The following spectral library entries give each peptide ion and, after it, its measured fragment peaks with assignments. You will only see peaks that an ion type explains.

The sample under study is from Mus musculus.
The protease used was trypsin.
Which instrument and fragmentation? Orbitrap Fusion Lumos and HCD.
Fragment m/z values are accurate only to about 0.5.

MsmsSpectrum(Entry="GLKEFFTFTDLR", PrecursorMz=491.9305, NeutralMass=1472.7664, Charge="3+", Mz=np.array([120.27, 143.09, 175.17, 288.20, 299.25, 403.17, 504.25, 505.31, 651.40, 704.44, 722.33, 752.45, 823.65, 1071.69]), I=np.array([25, 26, 25, 100, 15, 33, 44, 16, 33, 7, 7, 16, 5, 4]), ann=["immonium F", "a2", "y1", "y2", "b3", "y3", "y4", "y4 M+1", "y5", "b6-H2O", "b6", "y6", "b7", "b9"])
Estimated probability: 99%